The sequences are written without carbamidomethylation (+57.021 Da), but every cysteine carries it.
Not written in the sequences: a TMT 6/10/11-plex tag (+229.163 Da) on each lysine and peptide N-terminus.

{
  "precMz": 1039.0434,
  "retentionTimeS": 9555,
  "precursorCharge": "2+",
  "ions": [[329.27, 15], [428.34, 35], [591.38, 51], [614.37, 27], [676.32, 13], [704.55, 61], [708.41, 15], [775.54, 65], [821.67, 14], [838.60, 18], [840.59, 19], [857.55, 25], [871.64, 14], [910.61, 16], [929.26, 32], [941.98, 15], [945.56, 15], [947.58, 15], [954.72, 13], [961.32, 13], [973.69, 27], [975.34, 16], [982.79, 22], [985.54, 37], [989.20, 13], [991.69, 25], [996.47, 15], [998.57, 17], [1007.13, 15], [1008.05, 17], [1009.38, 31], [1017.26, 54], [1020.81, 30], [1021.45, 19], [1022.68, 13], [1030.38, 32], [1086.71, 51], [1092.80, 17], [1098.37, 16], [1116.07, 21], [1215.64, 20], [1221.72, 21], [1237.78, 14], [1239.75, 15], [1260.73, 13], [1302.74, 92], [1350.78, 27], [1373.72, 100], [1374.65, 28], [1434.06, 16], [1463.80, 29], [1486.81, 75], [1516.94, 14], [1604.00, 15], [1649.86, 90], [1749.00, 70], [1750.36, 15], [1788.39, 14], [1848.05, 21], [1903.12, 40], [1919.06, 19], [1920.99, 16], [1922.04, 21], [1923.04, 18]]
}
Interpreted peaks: 838.60 = y7+ | 985.54 = y8+ +F | 1086.71 = y9+ +T | 1215.64 = y10+ +E | 1302.74 = y11+ +S | 1373.72 = y12+ +A | 1486.81 = y13+ +L | 1649.86 = y14+ +Y | 1749.00 = y15+ +V | 329.27 = b1+ +V | 428.34 = b2+ +V | 591.38 = b3+ +Y | 704.55 = b4+ +L | 775.54 = b5+ +A | 991.69 = b7+ +SE | 1092.80 = b8+ +T | 1239.75 = b9+ +F | 1516.94 = b11+ +NY | 1604.00 = b12+ +S | 1903.12 = b15+ +AID | 973.69 = b7-H2O+ | 1221.72 = b9-H2O+ | 1030.38 = p-H2O++ | 1374.65 = y12+ isotope
Ranking:
  VVYLASETFNYSAIDR (99%)
Calculated monoisotopic mass: 2076.0731 Da | Mass error: -0.4 ppm | Share of listed intensity explained: 57% | Backbone bonds with an ion: 12 of 15 | Source protein: Phosphatidylinositol 4-kinase type 2-alpha (Pi4k2a, Q2TBE6) | Location: 213-228 | Protein's organism: Mus musculus | Stretches of unproven order: N10-Y11, A13-D15

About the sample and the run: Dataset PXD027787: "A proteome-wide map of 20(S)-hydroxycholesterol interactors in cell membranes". The biological source of the sample is Mus musculus. Recorded for this sample: strain: NIH3T3; material: cell lysate; extract: biotinylated 20(S)-hydroxycholesterol probe pulldown; method: TMT10plex labelling, real-time search. Digestion: trypsin. Which fragmentation method? CID. Fragments were measured at unit resolution, so match them within 0.5 m/z.